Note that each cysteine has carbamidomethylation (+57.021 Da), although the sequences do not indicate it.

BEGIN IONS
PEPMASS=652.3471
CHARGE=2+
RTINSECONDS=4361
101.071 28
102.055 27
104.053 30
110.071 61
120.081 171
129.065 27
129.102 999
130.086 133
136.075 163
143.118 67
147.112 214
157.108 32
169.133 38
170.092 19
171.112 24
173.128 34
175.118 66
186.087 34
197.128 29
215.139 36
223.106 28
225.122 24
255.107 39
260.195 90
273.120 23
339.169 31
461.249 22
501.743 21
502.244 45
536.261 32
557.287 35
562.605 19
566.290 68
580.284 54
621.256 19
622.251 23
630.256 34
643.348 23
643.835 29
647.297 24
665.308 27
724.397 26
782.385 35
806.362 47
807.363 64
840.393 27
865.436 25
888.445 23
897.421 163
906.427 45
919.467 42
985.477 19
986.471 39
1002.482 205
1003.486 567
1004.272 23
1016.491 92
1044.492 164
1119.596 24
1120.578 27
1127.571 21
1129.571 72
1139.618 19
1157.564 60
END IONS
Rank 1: RPYYPYGFLK (0.99)
PTMs: none; Theoretical neutral mass: 1302.6761 Da; Explained intensity: 53%; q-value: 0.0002; Source protein: Hydrolase (BATR1942_03085, A0ABN3Z6U3); Protein positions: 130-139; Observed mass: 1302.680 Da; Stretches of unproven order: R1-Y4
Assigned peaks: 120.081: F immonium, 129.102: y(1)-H2O, 130.086: y(1)-NH3, 136.075: Y immonium, 147.112: y(1), 260.195: y(2), 339.169: b(5)++, 580.284: b(4), 643.348: prec-H2O++, 643.835: prec-NH3++, 724.397: y(6), 840.393: b(6), 897.421: b(7), 1016.491: a(8), 1044.492: b(8), 1129.571: a(9), 1157.564: b(9)

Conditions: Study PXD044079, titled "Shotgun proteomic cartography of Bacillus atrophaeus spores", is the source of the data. Material from Bacillus atrophaeus ATCC 9372 was analysed. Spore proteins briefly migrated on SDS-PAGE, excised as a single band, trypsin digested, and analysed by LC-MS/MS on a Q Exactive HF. Peptides were generated by digestion with trypsin. The data come from Q Exactive HF.